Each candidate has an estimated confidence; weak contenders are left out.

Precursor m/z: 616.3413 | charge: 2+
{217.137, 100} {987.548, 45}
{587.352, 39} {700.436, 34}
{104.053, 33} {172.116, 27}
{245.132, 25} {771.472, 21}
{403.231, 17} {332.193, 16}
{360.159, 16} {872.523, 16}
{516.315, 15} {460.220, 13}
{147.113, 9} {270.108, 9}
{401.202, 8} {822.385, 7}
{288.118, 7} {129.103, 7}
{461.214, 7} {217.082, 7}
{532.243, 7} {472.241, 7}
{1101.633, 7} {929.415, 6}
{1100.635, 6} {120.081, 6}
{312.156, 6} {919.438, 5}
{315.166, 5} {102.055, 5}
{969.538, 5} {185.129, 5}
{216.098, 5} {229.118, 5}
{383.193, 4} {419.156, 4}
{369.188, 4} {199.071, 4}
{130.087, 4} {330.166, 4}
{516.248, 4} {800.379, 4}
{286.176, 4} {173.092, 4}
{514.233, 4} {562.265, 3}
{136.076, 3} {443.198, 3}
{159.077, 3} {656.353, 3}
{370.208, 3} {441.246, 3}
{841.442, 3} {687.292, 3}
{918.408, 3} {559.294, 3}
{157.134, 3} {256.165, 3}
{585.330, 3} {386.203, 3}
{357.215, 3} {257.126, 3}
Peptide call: MLDTAIALANAK
Reliability: 99%
Alternatives: none close
Chemical formula: C53H94N14O17S; Monoisotopic mass: 1230.6642 Da; Precursor mass error: +3.1 ppm; Share of listed intensity explained: 79%; Taxon: Burkholderia thailandensis; Stretches of unproven order: N10-A11
Fragment matches:
- 104.05: imm. M
- 129.10: y1-H2O
- 130.09: y1-NH3
- 147.11: y1
- 157.13: int. AI-CO
- 173.09: int. TA
- 185.13: int. AI
- 199.07: int. DT-H2O
- 217.08: int. DT
- 217.14: a2
- 229.12: int. LD
- 245.13: b2
- 256.17: int. AIA
- 257.13: int. ANA
- 270.11: int. DTA-H2O
- 286.18: int. TAI
- 288.12: int. DTA
- 312.16: int. LDT-H2O
- 315.17: y3-NH3
- 330.17: int. LDT
- 332.19: y3
- 357.22: int. TAIA
- 360.16: b3
- 370.21: int. ALAN
- 386.20: y4-NH3
- 401.20: int. LDTA
- 403.23: y4
- 443.20: b4-H2O
- 514.23: b5-H2O
- 516.32: y5
- 532.24: b5
- 587.35: y6
- 700.44: y7
- 771.47: y8
- 872.52: y9
- 969.54: y10-H2O
- 987.55: y10
- 1100.64: y11
- 1101.63: y11 M+1

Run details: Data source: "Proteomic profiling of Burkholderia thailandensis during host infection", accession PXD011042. The study covers Homo sapiens and Burkholderia thailandensis. Sample details: extract: total lysate (input); fraction: gel band 10. Digestion enzyme: trypsin. The data come from Q Exactive.